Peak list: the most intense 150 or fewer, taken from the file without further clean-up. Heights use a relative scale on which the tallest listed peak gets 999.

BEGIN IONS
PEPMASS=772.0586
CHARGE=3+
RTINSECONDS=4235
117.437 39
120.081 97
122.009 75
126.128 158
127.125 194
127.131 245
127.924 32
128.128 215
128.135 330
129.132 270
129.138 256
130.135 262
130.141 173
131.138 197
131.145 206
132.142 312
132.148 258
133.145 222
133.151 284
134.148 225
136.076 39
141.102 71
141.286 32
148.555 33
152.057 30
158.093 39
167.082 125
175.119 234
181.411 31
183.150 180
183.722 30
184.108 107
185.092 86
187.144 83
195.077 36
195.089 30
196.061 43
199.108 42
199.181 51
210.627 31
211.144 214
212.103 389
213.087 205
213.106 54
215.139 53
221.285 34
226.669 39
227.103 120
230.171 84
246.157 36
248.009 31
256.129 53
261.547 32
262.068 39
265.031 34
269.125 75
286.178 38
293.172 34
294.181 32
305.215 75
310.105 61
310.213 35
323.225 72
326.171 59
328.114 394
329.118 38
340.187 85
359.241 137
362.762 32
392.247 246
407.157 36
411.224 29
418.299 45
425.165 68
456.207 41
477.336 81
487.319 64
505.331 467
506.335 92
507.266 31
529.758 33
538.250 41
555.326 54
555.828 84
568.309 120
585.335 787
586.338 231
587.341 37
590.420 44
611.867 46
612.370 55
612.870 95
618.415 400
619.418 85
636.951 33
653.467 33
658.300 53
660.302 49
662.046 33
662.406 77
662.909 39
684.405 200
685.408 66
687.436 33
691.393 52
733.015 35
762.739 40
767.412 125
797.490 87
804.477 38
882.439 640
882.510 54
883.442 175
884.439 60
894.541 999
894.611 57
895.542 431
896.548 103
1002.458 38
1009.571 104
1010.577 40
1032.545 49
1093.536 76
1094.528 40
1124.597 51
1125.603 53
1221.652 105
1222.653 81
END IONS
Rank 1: [TMTpro]-SLLC[Methylthio]DPNPDDPLVPEIAR
P(correct): 99%
Close rivals: none in contention
Mods: a TMTpro tag on the N-terminus and methylthio (MMTS) blocking on C4
Chemical formula: C94[13C]7H165N23[15N]2O32S2
Calculated mass: 2313.1669 Da
Precursor error: -5.6 ppm
Intensity explained: 82%
Bonds covered: 15 of 17
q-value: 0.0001
Termini: one end was not made by the enzyme
Explained peaks: reporter 126.128 | reporter 127.125 | reporter 127.131 | reporter 128.128 | reporter 128.135 | reporter 129.132 | reporter 129.138 | reporter 130.135 | reporter 130.141 | reporter 131.138 | reporter 131.145 | reporter 132.142 | reporter 132.148 | reporter 133.145 | reporter 133.151 | reporter 134.148 | y1-NH3 158.093 | y1 175.119 | PL-CO internal 183.150 | PN-CO internal 184.108 | DP-CO internal 185.092 | PE-CO internal 199.108 | PL internal 211.144 | PN internal 212.103 | DP internal 213.087 | PN internal isotope 213.106 | PE internal 227.103 | y2 246.157 | C[Methylthio]D internal 265.031 | y5^2+ 293.172 | tag ion 305.215 | PLV internal 310.213 | DPL internal 326.171 | PDD internal 328.114 | PDD internal isotope 329.118 | PEI internal 340.187 | y3 359.241 | b1 392.247 | PEIA internal 411.224 | PDDP internal 425.165 | a2 477.336 | b2-H2O 487.319 | b2 505.331 | b2 isotope 506.335 | PDDPL internal 538.250 | y5-NH3 568.309 | y5 585.335 | y5 isotope 586.338 | y5 2nd isotope 587.341 | a3 590.420 | b3 618.415 | b3 isotope 619.418 | y6 684.405 | y6 isotope 685.408 | b4 767.412 | y7 797.490 | b5 882.439 | b5 isotope 883.442 | b5 2nd isotope 884.439 | y8 894.541 | y8 isotope 895.542 | y8 2nd isotope 896.548 | y9 1009.571 | y9 isotope 1010.577 | b7 1093.536 | y10 1124.597 | y10 isotope 1125.603 | y11 1221.652 | y11 isotope 1222.653

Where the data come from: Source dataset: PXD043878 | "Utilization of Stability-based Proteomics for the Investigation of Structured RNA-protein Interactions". Material from Homo sapiens was analysed. Protease for the digest: trypsin. Acquisition: HCD on Orbitrap Exploris 480.